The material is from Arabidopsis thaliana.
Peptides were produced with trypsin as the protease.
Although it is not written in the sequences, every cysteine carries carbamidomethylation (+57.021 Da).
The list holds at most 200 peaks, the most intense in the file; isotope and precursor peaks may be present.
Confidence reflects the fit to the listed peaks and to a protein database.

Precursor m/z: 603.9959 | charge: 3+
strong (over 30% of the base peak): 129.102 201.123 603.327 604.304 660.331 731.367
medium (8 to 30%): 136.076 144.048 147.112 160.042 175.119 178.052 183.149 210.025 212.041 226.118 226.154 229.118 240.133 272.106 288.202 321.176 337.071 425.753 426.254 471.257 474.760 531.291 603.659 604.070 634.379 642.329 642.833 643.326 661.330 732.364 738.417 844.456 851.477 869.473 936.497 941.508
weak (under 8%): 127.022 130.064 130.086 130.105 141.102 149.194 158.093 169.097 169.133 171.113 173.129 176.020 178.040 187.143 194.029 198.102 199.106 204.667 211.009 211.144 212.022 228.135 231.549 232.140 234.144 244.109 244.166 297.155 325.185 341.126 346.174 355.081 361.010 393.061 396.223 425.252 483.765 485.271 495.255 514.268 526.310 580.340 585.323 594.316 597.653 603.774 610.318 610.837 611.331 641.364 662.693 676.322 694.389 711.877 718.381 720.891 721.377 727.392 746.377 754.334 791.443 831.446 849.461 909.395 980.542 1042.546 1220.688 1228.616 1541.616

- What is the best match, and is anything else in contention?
    VEKPKADTPIAENEIR [0.99]

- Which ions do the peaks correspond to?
  - 175.119: y1
- 288.202: y2
- 531.291: y4
- 660.331: y5
- 731.367: y6
- 844.456: y7
- 941.508: y8
- 471.257: y8++
- 1042.546: y9
- 1228.616: y11
- 727.392: y13++
- 791.443: y14++
- 229.118: b2
- 869.473: b8
- 483.765: b9++
- 158.093: y1-NH3
- 514.268: y4-NH3
- 642.329: y5-H2O
- 718.381: y13-H2O++
- 851.477: b8-H2O
- 474.760: b9-H2O++
- 201.123: a2
- 610.318: PKADTP internal
- 661.330: y5 isotope
- 732.364: y6 isotope

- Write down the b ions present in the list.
  b2, b8 and b9.

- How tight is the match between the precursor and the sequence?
  With a calculated m/z of 603.9950, the error comes to +1.5 ppm.

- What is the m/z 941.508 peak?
  Ion: y8. m/z: 941.508. Corresponds to the last 8 residues (PIAENEIR), charge 1+.